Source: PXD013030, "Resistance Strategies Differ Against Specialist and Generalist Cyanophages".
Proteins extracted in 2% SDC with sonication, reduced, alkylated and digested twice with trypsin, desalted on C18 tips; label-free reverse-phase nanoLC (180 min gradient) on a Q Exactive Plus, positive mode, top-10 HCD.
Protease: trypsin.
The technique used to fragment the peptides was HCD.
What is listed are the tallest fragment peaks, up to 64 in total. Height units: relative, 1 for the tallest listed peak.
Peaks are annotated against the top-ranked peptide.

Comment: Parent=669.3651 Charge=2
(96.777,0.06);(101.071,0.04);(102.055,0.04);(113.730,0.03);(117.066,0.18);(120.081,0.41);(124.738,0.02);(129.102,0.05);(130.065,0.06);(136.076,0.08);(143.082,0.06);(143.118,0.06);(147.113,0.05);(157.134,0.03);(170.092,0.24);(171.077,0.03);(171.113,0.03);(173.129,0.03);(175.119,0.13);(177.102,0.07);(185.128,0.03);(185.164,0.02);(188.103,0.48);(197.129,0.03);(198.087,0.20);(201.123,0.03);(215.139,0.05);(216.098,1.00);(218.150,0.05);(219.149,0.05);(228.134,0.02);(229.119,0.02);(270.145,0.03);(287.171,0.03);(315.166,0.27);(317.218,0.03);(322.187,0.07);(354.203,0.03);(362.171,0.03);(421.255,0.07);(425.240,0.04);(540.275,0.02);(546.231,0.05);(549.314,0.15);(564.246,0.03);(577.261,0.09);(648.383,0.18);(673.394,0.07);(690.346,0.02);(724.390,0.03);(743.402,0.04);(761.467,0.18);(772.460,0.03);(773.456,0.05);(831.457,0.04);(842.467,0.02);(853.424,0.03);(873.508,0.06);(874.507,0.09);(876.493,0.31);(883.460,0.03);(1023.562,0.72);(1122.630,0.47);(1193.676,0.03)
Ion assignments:
y1 175.119
y2 322.187
y3 421.255
y4 549.314
y5 648.383
y6 761.467
y7 876.493
y8 1023.562
y9 1122.630
y10 1193.676
b2 216.098
b3 315.166
b5 577.261
b6 690.346
b2-H2O 198.087
a1 117.066
a2 188.103
a3 287.171
internal AV-CO 143.118
internal AV 171.113
internal DL-CO 201.123
internal VQ 228.134
internal DL 229.119
internal VFD 362.171
Q immonium 101.071
F immonium 120.081
Proposed sequence: (cam)-SAVFDLVQVFR
Confidence: good, 85%
Modifications: carbamidomethylation on the N-terminus
Precursor error: +1.3 ppm
Matched intensity: 74%